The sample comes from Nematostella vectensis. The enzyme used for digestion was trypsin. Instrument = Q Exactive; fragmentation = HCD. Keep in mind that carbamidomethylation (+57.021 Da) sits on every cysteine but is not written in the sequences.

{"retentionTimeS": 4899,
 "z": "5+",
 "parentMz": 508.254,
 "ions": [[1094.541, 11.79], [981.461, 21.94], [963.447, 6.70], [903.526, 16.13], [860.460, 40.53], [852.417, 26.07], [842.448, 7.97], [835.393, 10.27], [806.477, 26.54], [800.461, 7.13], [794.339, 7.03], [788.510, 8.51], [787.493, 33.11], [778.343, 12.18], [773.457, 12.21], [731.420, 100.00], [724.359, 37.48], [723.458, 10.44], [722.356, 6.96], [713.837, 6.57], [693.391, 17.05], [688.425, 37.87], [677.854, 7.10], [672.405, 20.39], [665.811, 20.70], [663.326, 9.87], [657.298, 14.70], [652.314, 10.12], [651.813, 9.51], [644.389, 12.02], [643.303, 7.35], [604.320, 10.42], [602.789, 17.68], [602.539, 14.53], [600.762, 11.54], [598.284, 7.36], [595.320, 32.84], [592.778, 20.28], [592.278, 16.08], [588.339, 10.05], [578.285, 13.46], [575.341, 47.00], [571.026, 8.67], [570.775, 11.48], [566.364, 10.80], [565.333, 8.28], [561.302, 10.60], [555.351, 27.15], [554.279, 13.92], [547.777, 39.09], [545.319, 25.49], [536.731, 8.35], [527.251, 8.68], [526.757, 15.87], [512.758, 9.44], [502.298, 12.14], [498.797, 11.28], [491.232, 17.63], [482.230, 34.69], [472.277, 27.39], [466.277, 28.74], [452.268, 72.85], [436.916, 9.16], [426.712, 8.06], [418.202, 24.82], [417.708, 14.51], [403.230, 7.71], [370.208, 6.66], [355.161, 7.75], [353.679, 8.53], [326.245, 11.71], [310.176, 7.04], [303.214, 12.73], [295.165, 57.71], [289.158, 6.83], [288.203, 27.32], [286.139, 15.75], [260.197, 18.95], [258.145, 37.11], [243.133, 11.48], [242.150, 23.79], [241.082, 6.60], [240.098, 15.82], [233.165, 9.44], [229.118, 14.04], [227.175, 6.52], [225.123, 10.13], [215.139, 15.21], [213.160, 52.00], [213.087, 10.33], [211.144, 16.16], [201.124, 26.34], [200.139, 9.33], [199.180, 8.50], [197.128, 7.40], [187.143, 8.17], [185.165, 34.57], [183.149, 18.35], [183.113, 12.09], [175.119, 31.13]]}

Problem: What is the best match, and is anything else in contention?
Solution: LQQFFNHHMFILEQEEYKR
Chance of being right: 99%
Close rivals: n/a

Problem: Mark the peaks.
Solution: y8^2 (547.777), y5 (724.359), y7-18^2 (482.230), y4 (595.320), y1 (175.119), y3 (466.277), y6 (852.417), y6-17^2 (418.202), b2 (242.150), y7 (981.461), b10^2 (665.811), b9^2 M+1 (592.778), y7^2 (491.232), b9^2 (592.278), b8^2 (526.757), b10-17^2 (657.298), y6-18^2 (417.708), y2 (303.214), y8 (1094.541), y9^2 (604.320), y6-17 (835.393), b2-17 (225.123), y5-18^2 (353.679), y6^2 (426.712), y10^2 (677.854), b11^2 (722.356), y4-18^2 (289.158), y7-18 (963.447), b3 (370.208), b11-17^2 (713.837)

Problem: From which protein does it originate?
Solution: Uncharacterized protein (NEMVEDRAFT_v1g93924, A7RUG0), residues 482 to 500.

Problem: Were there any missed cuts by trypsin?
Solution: The count is 1, after K18.

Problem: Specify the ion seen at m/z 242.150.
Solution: The identity of the m/z 242.150 peak is b2: the first 2 residues (LQ), charge 1+.